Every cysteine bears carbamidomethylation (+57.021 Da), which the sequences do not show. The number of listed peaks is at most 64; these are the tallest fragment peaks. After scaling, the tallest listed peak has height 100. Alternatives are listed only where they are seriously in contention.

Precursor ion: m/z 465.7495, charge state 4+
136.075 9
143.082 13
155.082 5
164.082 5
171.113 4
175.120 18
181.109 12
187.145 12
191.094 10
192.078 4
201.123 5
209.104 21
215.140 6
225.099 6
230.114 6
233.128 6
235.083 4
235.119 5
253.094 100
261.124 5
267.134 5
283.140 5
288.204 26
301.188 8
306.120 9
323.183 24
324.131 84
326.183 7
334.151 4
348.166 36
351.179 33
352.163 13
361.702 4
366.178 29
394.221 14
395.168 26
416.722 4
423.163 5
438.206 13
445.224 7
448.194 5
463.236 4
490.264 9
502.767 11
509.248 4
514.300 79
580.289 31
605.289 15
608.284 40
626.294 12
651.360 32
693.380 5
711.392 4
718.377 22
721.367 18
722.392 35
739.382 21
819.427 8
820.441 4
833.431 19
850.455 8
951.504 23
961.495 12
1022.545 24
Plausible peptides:
1) EVHPYLVATQAHPELR (confidence 99%)
Molecular formula: C84H130N24O24 | Monoisotopic mass: 1858.9690 Da | Mass error: -0.0 ppm | Explained intensity: 50% | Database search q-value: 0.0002 | Species: Streptomyces rimosus
Assigned peaks: 175.120 -> y(1); 288.204 -> y(2); 514.300 -> y(4); 651.360 -> y(5); 326.183 -> y(5)(2+); 722.392 -> y(6); 361.702 -> y(6)(2+); 850.455 -> y(7); 951.504 -> y(8); 1022.545 -> y(9); 366.178 -> b(3); 463.236 -> b(4); 626.294 -> b(5); 739.382 -> b(6); 833.431 -> y(7)-NH3; 416.722 -> y(7)-H2O(2+); 502.767 -> y(9)-H2O(2+); 348.166 -> b(3)-H2O; 445.224 -> b(4)-H2O; 608.284 -> b(5)-H2O; 721.367 -> b(6)-H2O; 820.441 -> b(7)-H2O; 201.123 -> a(2); 171.113 -> VA internal; 181.109 -> AH-CO internal; 209.104 -> AH internal; 230.114 -> TQ internal; 233.128 -> PY-CO internal; 235.119 -> HP internal; 261.124 -> PY internal; 136.075 -> immonium Y

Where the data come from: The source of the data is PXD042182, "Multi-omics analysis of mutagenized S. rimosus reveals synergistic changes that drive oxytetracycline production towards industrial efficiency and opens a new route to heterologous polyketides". The sample originates from Streptomyces rimosus subsp. rimosus. Conditions of this sample: material: cells. The peptides result from digestion with trypsin. Instrument: Q Exactive HF. These are deconvoluted peaks, so an ion of higher charge, the precursor included, can appear at its 1+ m/z.